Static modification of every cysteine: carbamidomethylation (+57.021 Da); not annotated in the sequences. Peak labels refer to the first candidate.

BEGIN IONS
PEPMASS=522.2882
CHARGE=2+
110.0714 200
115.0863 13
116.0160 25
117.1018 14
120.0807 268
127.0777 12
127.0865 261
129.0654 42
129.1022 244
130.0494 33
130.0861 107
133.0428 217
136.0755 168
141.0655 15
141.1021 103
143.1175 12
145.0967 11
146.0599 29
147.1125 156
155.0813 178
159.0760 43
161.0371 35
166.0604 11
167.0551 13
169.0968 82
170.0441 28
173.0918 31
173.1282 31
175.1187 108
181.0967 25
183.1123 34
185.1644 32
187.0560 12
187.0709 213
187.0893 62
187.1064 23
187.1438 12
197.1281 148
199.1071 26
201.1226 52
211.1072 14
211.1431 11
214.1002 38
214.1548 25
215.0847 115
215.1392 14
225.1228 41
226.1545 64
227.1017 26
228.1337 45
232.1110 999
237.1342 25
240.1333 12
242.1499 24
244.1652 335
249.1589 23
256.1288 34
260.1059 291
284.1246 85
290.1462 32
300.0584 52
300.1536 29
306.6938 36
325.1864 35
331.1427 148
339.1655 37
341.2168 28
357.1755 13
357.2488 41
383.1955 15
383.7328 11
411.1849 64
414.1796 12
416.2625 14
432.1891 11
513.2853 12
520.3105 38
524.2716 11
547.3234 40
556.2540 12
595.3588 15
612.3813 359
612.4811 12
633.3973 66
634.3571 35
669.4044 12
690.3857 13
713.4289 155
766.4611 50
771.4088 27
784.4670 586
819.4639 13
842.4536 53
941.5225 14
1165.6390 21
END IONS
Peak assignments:
175.1187: y1 +R
416.2625: y3 +QL
612.3813: y5 +PV
306.6938: y5^2
713.4289: y6 +T
784.4670: y7 +A
260.1059: b2 +CV
331.1427: b3 +A
432.1891: b4 +T
595.3588: y5-NH3
766.4611: y7-H2O
383.7328: y7-H2O^2
414.1796: b4-H2O
133.0428: a1
232.1110: a2
513.2853: prec-H2O^2
145.0967: internal AT-CO
155.0813: internal AT-H2O
173.0918: internal AT
181.0967: internal TP-H2O
197.1281: internal PV
199.1071: internal TP
214.1548: internal QL-CO
228.1337: internal VQ
242.1499: internal QL
325.1864: internal PVQ
341.2168: internal VQL
Leading candidate: CVATPVQLR (prob. 0.95)
Modifications: only the fixed ones; Calculated mass: 1042.5593 Da; Intensity explained: 48%; Cleavages seen: 5 of 8; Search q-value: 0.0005; Cleavage: one end was not made by the enzyme

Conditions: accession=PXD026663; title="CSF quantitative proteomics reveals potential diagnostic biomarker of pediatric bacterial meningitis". The material is from Homo sapiens. Digestion enzyme: trypsin. Tandem mass spectra were obtained on Q Exactive. The peak lists were processed by MaxQuant, which moves fragments of known charge to their 1+ m/z.